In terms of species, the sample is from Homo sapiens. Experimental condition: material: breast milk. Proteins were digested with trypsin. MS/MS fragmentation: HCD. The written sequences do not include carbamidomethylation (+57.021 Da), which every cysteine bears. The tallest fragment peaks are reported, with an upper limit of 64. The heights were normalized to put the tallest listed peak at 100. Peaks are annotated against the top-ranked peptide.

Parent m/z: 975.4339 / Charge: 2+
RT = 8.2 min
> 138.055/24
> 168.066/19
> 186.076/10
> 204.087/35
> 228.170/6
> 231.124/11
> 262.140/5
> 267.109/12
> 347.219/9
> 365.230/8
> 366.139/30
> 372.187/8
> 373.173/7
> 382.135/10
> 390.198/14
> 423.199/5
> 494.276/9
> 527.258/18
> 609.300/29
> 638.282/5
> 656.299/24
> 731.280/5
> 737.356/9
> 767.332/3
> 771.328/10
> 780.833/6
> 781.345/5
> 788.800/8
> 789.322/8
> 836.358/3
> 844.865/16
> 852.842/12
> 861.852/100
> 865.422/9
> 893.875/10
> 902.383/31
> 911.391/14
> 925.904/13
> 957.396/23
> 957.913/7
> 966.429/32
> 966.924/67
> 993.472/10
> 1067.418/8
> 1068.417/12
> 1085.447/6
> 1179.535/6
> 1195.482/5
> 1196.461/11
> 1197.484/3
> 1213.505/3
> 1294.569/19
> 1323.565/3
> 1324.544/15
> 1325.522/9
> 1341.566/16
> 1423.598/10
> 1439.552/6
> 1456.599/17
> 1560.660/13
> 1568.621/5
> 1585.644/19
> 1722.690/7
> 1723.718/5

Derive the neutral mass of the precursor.
1948.853 Da; that is (m/z − 1.00728) times 2.

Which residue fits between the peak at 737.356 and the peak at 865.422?
Subtraction gives 128.066, which matches the residue mass of glutamine (Q) (128.059).

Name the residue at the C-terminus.
Lysine (K).

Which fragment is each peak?
228.170: b2, 262.140: y2, 267.109: internal HE, 347.219: b3-H2O, 365.230: b3, 372.187: y3-H2O, 373.173: y3-NH3, 382.135: internal HED, 390.198: y3, 494.276: b4, 527.258: y4, 609.300: b5, 638.282: y5-H2O, 656.299: y5, 737.356: b6, 771.328: y6, 780.833: b13(2+), 836.358: b14-NH3(2+), 844.865: b14(2+), 852.842: y14-H2O(2+), 861.852: y14(2+), 865.422: b7, 893.875: b15-NH3(2+), 902.383: b15(2+), 925.904: y15(2+), 957.396: y8, 966.429: precursor-H2O(2+), 966.924: precursor-NH3(2+), 993.472: b8, 1068.417: y9-NH3, 1085.447: y9, 1179.535: b10, 1195.482: y10-H2O, 1213.505: y10, 1294.569: b11, 1323.565: y11-H2O, 1324.544: y11-NH3, 1341.566: y11, 1423.598: b12, 1439.552: y12-NH3, 1456.599: y12, 1560.660: b13, 1568.621: y13-NH3, 1585.644: y13, 1722.690: y14

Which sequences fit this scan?
VKHEDQQQGEDEHQDK
ID confidence: confident

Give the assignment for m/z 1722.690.
m/z 1722.690 = y14; the last 14 residues (HEDQQQGEDEHQDK), charge 1+.

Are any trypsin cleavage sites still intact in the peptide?
1, on the C-terminal side of K2.